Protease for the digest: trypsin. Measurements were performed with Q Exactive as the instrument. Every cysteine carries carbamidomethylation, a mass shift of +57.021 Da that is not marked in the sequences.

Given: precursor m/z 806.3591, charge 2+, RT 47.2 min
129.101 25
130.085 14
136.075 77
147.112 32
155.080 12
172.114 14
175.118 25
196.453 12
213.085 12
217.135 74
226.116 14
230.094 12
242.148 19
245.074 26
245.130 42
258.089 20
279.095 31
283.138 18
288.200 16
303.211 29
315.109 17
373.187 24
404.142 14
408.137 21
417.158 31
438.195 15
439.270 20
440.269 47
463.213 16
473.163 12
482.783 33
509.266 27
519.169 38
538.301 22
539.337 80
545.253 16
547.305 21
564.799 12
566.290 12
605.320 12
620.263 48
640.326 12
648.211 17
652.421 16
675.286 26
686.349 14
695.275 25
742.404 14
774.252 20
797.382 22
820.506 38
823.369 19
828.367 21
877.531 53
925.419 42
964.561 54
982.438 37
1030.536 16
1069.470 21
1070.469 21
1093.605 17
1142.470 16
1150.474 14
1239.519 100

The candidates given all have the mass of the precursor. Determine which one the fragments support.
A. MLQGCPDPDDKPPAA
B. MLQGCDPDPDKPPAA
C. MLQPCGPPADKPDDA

Choice C (MLQPCGPPADKPDDA). b and y ions matched: 6 for A, 4 for B and 11 for C.

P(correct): 0.99
Matched peaks: y4 (417.158), y5 (545.253), y8 (828.367), y9 (925.419), y9^2+ (463.213), y10 (982.438), y11 (1142.470), y12 (1239.519), y12^2+ (620.263), b2 (245.130), b3 (373.187), y13-H2O^2+ (675.286), a2 (217.135), int. PCG (315.109), int. PPADK (509.266)